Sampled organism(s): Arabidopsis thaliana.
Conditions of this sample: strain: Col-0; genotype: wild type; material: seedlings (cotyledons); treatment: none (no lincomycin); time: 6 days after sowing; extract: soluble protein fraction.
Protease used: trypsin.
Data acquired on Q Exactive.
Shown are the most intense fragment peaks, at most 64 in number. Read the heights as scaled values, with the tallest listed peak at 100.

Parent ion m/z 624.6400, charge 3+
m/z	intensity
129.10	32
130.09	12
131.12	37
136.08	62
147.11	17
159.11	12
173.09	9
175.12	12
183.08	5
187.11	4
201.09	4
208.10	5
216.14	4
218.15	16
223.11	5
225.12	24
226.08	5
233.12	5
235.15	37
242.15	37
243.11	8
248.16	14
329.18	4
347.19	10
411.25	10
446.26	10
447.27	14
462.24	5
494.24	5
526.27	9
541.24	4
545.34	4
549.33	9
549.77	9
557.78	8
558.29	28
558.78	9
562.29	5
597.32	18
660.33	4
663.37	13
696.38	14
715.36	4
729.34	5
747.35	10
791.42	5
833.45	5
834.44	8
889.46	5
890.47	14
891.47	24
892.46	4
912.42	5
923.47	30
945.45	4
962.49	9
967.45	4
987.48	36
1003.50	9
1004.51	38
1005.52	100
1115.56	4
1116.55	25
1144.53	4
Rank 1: SKLDSESYGNQNSTITK (very strong)
Mods: none; Chemical formula: C77H126N22O32; Calculated monoisotopic mass: 1870.8908 Da; Precursor error: +3.9 ppm; Intensity explained: 22%; Cleavages seen: 10 of 16; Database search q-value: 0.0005; Measured neutral mass: 1870.898 Da
Assigned peaks: 129.10 (y(1)-H2O+) | 130.09 (y(1)-NH3+) | 136.08 (Y immonium) | 147.11 (y(1)+) | 216.14 (b(2)+) | 248.16 (y(2)+) | 541.24 (b(10)++) | 549.33 (y(5)+) | 660.33 (b(6)+) | 663.37 (y(6)+) | 729.34 (b(7)-H2O+) | 747.35 (b(7)+) | 791.42 (y(7)+) | 962.49 (y(9)+) | 967.45 (b(9)+)